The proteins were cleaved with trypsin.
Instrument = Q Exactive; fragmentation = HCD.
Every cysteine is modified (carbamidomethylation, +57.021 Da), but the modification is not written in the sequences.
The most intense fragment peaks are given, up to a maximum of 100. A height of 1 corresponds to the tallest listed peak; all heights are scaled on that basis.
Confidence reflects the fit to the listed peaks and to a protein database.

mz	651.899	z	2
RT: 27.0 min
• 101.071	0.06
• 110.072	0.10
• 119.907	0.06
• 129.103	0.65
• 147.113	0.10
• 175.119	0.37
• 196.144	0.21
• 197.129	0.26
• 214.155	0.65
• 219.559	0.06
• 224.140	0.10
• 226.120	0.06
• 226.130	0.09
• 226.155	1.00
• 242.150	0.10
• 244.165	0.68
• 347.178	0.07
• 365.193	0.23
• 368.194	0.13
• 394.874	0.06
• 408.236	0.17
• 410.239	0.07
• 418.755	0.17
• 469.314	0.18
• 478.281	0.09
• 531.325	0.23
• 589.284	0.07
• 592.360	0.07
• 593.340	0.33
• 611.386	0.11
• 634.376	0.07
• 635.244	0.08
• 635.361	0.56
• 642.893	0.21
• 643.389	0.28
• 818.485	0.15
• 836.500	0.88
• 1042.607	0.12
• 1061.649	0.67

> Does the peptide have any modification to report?
No modification to report.

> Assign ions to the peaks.
  147.113 y1
  244.165 y2
  469.314 y4
  611.386 y6
  836.500 y8
  418.755 y8^2
  1061.649 y10
  531.325 y10^2
  242.150 b2
  129.103 y1-18
  226.155 y2-18
  410.239 y8-17^2
  224.140 b2-18
  1042.607 b10-17
  101.071 a1
  214.155 a2
  642.893 prec-18^2
  643.389 prec-17^2
  226.120 int PQ
  368.194 int PQAA
  593.340 int PKPQAA

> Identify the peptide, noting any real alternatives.
QLPKPQAAPKPK 99%

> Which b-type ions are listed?
b2.

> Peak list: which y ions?
y1, y2, y4, y6, y8 and y10.

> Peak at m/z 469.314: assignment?
At m/z 469.314: y4, corresponding to the last 4 residues (PKPK), charge 1+.

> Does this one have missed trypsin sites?
Missed cleavages: none.